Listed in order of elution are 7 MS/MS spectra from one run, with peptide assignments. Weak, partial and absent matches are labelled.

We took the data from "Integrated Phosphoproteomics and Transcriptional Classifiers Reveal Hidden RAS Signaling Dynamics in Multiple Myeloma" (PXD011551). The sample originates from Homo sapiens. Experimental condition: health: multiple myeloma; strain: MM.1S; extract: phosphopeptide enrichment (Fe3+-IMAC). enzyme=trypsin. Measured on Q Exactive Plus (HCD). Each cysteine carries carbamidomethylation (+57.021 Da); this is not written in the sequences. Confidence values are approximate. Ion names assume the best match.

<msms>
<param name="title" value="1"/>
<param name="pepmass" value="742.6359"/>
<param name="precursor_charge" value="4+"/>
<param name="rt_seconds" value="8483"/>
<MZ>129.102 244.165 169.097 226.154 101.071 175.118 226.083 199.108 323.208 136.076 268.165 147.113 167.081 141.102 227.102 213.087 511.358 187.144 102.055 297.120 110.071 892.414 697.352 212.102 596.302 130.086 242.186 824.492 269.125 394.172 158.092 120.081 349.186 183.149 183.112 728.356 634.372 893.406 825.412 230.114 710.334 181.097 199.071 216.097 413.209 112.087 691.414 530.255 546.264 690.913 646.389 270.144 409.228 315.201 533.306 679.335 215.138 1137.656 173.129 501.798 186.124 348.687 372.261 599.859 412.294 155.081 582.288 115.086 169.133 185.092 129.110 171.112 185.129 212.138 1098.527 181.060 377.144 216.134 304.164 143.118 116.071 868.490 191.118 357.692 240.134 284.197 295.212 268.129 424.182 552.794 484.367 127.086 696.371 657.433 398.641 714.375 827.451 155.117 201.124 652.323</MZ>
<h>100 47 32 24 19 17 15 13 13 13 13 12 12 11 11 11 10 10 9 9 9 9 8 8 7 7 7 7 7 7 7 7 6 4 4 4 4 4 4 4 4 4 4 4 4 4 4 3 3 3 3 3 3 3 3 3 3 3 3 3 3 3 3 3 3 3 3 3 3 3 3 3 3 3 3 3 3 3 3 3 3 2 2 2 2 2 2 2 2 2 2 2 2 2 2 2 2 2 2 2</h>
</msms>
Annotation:
y1 +K 147.11
y2 +P 244.17
y3 +K 372.26
y6 +ATL 657.43
y11^2 599.86
b2 +[-17.0265]-QN 226.08
b3 +A 297.12
b4 +P 394.17
b9 892.41
b21^3 728.36
y1-H2O 129.10
y1-NH3 130.09
y2-H2O 226.15
y12-H3PO4^2 634.37
y13-H3PO4^2 690.91
y16-H3PO4^2 824.49
b4-NH3 377.14
a3 269.13
int PAV 268.17
int TPA 270.14
int AVL 284.20
int PPK 323.21
int PPKGTD 596.30
imm(Q) 101.07
y13-H3PO4^2 13C 691.41
Sequences that fit:
* [-17.0265]-QNAPPKGTDTQTPAVLS[+79.9663]PSKTQATLKPK	good
Theoretical neutral mass: 2966.5114 Da
Matched intensity: 47%
Protein: 28S rRNA (cytosine(4447)-C(5))-methyltransferase (NOP2, P46087)
Neutral mass: 2966.514 Da

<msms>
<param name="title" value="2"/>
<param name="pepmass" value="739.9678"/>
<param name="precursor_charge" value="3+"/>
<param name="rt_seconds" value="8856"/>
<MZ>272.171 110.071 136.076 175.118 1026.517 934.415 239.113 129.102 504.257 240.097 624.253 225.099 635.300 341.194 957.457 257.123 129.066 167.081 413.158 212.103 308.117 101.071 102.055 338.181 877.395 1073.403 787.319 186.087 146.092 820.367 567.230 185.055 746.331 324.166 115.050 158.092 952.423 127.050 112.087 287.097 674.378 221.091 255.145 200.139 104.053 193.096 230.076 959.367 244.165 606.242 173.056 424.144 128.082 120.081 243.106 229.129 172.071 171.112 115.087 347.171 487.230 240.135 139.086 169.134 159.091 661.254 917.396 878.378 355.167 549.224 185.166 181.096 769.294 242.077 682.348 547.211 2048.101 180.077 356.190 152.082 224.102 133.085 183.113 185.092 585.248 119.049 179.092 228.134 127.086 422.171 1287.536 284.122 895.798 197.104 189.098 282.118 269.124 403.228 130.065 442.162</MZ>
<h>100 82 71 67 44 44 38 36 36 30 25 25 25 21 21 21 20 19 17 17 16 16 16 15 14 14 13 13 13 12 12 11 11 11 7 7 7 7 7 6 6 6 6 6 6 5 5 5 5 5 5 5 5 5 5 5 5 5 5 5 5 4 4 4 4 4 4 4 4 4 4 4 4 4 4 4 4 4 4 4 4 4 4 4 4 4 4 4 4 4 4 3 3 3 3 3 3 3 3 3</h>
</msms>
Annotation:
y1 +R 175.12
y2 +P 272.17
b2 +HS 225.10
b4 +MG 413.16
b6 +PG 567.23
b6^2 284.12
b7 +G 624.25
b8 +Y 787.32
b10 +GD 959.37
b11 +N 1073.40
y1-NH3 158.09
y2-NH3 255.15
y3-H3PO4 341.19
y4-H3PO4 504.26
y5-H3PO4 635.30
y7-H3PO4 820.37
y8-H3PO4 877.40
y9-H3PO4 934.42
b6-H2O 549.22
b7-H2O 606.24
a2 197.10
int GG 115.05
int LG 171.11
int GGG 172.07
int GD 173.06
int GQ 186.09
int GY-CO 193.10
int NL-CO 200.14
int GPG 212.10
int GY 221.09
int NL 228.13
int DN 230.08
int GPGG 269.12
int GDN 287.10
int PGGYGD 547.21
imm(Q) 101.07
imm(M) 104.05
imm(H) 110.07
imm(R-NH3) 112.09
imm(Y) 136.08
Sequences that fit:
* HSMGPGGYGDNLGGGQMYS[+79.9663]PR	firm
Theoretical neutral mass: 2216.8769 Da
Matched intensity: 59%
Protein: Pre-B-cell leukemia transcription factor 2 (PBX2, P40425)
Neutral mass: 2216.882 Da

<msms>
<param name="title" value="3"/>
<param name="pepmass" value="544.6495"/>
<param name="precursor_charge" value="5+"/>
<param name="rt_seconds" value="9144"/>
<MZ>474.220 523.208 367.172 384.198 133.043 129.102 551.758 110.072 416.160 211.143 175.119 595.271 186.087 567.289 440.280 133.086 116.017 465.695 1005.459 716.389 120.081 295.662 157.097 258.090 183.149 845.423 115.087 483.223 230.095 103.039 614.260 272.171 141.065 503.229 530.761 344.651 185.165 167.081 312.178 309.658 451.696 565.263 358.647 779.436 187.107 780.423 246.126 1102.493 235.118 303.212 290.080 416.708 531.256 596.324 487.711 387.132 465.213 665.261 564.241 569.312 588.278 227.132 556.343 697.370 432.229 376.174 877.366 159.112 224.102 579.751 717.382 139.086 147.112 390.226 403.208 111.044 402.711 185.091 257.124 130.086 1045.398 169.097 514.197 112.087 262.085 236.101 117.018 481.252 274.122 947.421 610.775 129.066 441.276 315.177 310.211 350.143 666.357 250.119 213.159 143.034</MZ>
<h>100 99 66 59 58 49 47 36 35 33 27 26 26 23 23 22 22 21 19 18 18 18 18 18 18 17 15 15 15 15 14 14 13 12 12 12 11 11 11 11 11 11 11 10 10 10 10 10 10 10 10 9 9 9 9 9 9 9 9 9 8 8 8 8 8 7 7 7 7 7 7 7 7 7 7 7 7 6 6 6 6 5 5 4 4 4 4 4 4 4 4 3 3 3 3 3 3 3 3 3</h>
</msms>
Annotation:
y1 +K 147.11
y2 +R 303.21
y3 +H 440.28
y4 +E 569.31
y5 +F 716.39
y6 +E 845.42
y7 +C 1005.46
y7^2 503.23
y8 +P 1102.49
y8^2 551.76
y9^2 +S 595.27
b3 +RSA 315.18
b6^2 +S[+79.9663]PH 358.65
b7^2 +D 416.16
b8^2 +V 465.70
b9 +D 1045.40
b9^2 523.21
b10^2 +L 579.75
y1-H2O 129.10
y1-NH3 130.09
b4-H3PO4 384.20
b5-H3PO4 481.25
b6-H3PO4^2 309.66
b7-H3PO4^2 367.17
b8-H3PO4^2 416.71
b9-H3PO4 947.42
b9-H3PO4^2 474.22
b9-H2O^2 514.20
b10-H3PO4^2 530.76
b11-H3PO4^2 610.78
int SP-CO 157.10
int VS-CO 159.11
int SP-H2O 167.08
int VS-H2O 169.10
int SP 185.09
int LV-CO 185.17
int VS 187.11
int LV 213.16
int PC-CO 230.10
int PH 235.12
int LC-CO 246.13
int PC 258.09
int CE-CO 262.09
int LC 274.12
int CE 290.08
int PHD 350.14
int PCE 387.13
int PHDVD 564.24
imm(H) 110.07
imm(R-NH3) 112.09
imm(F) 120.08
imm(C(cam)) 133.04
Sequences that fit:
* RSAS[+79.9663]PHDVDLCLVSPCEFEHRK	good
Theoretical neutral mass: 2718.2044 Da
Matched intensity: 66%
Protein: Microtubule-associated protein 1S (MAP1S, Q66K74)
Neutral mass: 2718.211 Da

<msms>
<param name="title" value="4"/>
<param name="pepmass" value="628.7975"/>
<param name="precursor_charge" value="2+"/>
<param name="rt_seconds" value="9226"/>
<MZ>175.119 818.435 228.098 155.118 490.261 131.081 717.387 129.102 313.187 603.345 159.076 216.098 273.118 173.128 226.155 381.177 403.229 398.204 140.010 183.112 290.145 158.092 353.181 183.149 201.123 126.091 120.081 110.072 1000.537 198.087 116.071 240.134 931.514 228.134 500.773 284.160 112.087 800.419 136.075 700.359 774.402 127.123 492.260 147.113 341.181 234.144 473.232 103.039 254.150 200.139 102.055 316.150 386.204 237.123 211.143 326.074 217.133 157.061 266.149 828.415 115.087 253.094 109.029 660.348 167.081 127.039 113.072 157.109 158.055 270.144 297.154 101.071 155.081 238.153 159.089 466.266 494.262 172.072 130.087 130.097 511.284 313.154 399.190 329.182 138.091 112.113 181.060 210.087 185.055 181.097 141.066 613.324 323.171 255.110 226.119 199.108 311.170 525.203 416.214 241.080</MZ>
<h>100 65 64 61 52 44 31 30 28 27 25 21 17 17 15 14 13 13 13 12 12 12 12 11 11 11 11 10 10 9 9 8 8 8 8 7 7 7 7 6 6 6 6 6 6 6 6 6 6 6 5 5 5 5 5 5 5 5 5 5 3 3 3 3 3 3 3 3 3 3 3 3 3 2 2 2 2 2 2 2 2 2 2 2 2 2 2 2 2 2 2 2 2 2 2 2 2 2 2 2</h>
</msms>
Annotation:
y1 +R 175.12
y2 +D 290.15
y3 +L 403.23
y4 +S 490.26
y5 +L 603.35
y6 +N 717.39
y7 +T 818.44
y8 +I 931.51
y8^2 466.27
b2 +SA 159.08
b3 +S[+79.9663] 326.07
y1-H2O 157.11
y1-NH3 158.09
y2-NH3 273.12
y3-NH3 386.20
y4-NH3 473.23
y6-NH3 700.36
y7-H2O 800.42
y9-H3PO4 1000.54
y9-H3PO4^2 500.77
b2-H2O 141.07
b3-H3PO4 228.10
b4-H3PO4 341.18
a2 131.08
int LS-CO 173.13
int LS-H2O 183.11
int TN-H2O 198.09
int NL-CO 200.14
int LS 201.12
int TN 216.10
int NL 228.13
int ITN-H2O 311.17
int SLD 316.15
int ITN 329.18
int TNLS 416.21
imm(R-NH3) 112.09
Sequences that fit:
* SAS[+79.9663]ITNLSLDR	firm
Theoretical neutral mass: 1255.5809 Da
Matched intensity: 60%
Protein: 1-phosphatidylinositol 3-phosphate 5-kinase (PIKFYVE, Q9Y2I7)
Neutral mass: 1255.580 Da

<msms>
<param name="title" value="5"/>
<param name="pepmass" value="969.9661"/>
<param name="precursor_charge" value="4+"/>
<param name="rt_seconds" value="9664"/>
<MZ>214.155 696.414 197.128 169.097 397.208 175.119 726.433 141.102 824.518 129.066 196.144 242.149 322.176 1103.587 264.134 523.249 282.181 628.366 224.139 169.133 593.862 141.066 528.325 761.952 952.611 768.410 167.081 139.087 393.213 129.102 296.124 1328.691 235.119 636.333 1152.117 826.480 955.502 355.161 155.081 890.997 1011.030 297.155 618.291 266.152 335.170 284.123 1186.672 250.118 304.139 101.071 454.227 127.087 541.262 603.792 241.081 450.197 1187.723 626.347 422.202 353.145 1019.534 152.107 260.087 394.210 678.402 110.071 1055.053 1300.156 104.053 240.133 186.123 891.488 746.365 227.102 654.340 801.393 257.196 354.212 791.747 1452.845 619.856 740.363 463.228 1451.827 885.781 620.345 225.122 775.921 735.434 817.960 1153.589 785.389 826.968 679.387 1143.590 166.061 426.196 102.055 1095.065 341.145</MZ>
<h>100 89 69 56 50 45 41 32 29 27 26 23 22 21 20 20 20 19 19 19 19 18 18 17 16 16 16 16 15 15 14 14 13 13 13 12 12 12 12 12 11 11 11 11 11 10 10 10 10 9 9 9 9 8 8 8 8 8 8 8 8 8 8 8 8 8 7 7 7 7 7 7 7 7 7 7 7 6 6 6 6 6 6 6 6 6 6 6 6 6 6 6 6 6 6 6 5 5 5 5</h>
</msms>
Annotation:
y1 +R 175.12
y4 +PQK 528.33
y6 +PA 696.41
y7 +K 824.52
y8 +K 952.61
y10^2 +PH 593.86
b2 +QL 242.15
y6-NH3 679.39
y11-H3PO4^2 628.37
y13-H3PO4^2 726.43
y14-H3PO4^2 761.95
y15-H3PO4^2 826.48
y16-H3PO4^2 891.00
y19-H3PO4^2 1055.05
y20-H3PO4^2 1103.59
y21-H3PO4^2 1152.12
b2-H2O 224.14
b2-NH3 225.12
b3-NH3 322.18
b4-NH3 393.21
b6-H2O 620.35
a1 101.07
a2 214.16
int GP-CO 127.09
int PA-CO 141.10
int GP 155.08
int PA 169.10
int PV-CO 169.13
int PV 197.13
int PE 227.10
int PH 235.12
int KK 257.20
int DGS 260.09
int PPA 266.15
int LPA 282.18
int GPE 284.12
int PAQ 297.16
int PQK 354.21
int PPAQ 394.21
int PALD 397.21
int PAQE 426.20
int PALDG 454.23
int PPAQE 523.25
int PALDGS 541.26
imm(E) 102.06
imm(M) 104.05
imm(H) 110.07
Sequences that fit:
* QLPALDGSLMGPES[+79.9663]PPAQEEEAPVS[+79.9663]PHKKPAPQKR	fair
* QLPALDGS[+79.9663]LMGPESPPAQEEEAPVS[+79.9663]PHKKPAPQKR	speculative
The site of the modification is ambiguous.
Protein: Protein KRI1 homolog (KRI1, Q8N9T8)
Neutral mass: 3875.835 Da

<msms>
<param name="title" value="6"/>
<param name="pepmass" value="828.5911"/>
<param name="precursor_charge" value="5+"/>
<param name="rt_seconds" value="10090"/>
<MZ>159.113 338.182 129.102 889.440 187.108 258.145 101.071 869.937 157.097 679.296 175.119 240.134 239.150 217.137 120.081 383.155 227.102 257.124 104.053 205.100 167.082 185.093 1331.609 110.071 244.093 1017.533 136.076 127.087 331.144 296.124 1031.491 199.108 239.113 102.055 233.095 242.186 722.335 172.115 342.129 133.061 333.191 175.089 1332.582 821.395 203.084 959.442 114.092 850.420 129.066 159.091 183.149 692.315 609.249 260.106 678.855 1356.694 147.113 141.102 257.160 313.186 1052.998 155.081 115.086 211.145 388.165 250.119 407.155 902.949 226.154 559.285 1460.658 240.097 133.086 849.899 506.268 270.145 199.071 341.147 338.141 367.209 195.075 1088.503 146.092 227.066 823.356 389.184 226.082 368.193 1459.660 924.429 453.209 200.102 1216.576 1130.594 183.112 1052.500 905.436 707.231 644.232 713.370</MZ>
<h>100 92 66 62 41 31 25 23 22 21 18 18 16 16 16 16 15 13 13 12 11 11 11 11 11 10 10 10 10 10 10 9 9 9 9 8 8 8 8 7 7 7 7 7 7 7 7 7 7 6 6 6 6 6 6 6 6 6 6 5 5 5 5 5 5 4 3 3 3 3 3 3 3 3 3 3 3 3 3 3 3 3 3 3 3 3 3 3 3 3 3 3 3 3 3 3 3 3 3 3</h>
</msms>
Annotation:
y1 +R 175.12
y2 +Y 338.18
y3 +D 453.21
y5 +PE 679.30
y7 +PL 889.44
y8 +K 1017.53
y11^2 +PEL 678.86
b2 +SV 187.11
b3 +A 258.15
b4 +M 389.18
b19^2 1052.50
y12-H3PO4^2 713.37
y15-H3PO4^2 869.94
b3-H2O 240.13
a2 159.11
int PS-CO 157.10
int PS-H2O 167.08
int AM-CO 175.09
int PL-CO 183.15
int PS 185.09
int PT 199.11
int QA 200.10
int AM 203.08
int PL 211.15
int KP 226.15
int PE 227.10
int LK 242.19
int QD 244.09
int QQ 257.12
int QK 257.16
int MQ 260.11
int PTA 270.15
int AMQ 331.14
int PED 342.13
int MQQ 388.17
int PMDGQD 644.23
int PSES[+79.9663]PE 707.23
imm(Q) 101.07
imm(E) 102.06
imm(M) 104.05
imm(Y) 136.08
b19^2 13C 1053.00
Sequences that fit:
* SVAMQQKPTAYVRPMDGQDQAPSES[+79.9663]PELKPLPEDYR	good
Theoretical neutral mass: 4137.9177 Da
Matched intensity: 62%
Protein: AF4/FMR2 family member 1 (AFF1, P51825)
Neutral mass: 4137.919 Da

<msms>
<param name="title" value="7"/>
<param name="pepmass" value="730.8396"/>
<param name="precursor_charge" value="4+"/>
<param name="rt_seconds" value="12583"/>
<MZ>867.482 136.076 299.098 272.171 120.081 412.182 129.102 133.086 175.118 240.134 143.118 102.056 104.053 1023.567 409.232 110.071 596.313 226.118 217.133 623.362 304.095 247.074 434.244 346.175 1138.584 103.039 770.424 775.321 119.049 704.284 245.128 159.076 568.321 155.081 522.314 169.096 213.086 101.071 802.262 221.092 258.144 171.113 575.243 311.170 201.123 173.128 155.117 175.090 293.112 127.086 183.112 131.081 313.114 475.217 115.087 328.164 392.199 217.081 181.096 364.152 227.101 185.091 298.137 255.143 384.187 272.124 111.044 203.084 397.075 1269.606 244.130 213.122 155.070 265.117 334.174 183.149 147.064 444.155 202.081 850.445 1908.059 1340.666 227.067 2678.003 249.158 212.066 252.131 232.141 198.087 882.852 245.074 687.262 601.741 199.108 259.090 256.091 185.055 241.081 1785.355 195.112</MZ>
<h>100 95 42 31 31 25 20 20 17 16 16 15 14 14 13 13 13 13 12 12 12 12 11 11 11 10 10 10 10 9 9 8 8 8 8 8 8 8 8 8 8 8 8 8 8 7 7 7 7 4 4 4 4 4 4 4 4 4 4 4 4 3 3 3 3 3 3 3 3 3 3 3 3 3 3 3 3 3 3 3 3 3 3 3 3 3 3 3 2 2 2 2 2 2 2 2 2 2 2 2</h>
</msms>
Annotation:
y1 +R 175.12
y2 +P 272.17
y3 +H 409.23
y4 +L 522.31
y5 +T 623.36
y6 +F 770.42
y7 +P 867.48
y7^2 434.24
y9 +GV 1023.57
y10 +D 1138.58
y12 +AM 1340.67
b3 +NDS[+79.9663] 397.08
b6 +IYE 802.26
y2-NH3 255.14
y3-NH3 392.20
y7-NH3 850.45
b2-H2O 212.07
b3-H3PO4 299.10
b4-H3PO4 412.18
b5-H3PO4 575.24
b6-H3PO4 704.28
b7-H3PO4 775.32
a2 202.08
int AS-CO 131.08
int GI-CO 143.12
int AS 159.08
int GI 171.11
int SL-CO 173.13
int AM-CO 175.09
int SL-H2O 183.11
int SL 201.12
int AM 203.08
int PF-CO 217.13
int YG 221.09
int GIS-H2O 240.13
int PF 245.13
int MD 247.07
int GIS 258.14
int YE-CO 265.12
int DGV 272.12
int YE 293.11
int MDG 304.10
int PFT-H2O 328.16
int LYG 334.17
int PFT 346.18
int YEA 364.15
int S[+79.9663]IY 444.16
imm(E) 102.06
imm(M) 104.05
imm(H) 110.07
imm(F) 120.08
imm(Y) 136.08
Sequences that fit:
* NDS[+79.9663]IYEASSLYGISAMDGVPFTLHPR	firm
Theoretical neutral mass: 2919.3150 Da
Matched intensity: 74%
Protein: Multivesicular body subunit 12A (MVB12A, Q96EY5)
Neutral mass: 2919.329 Da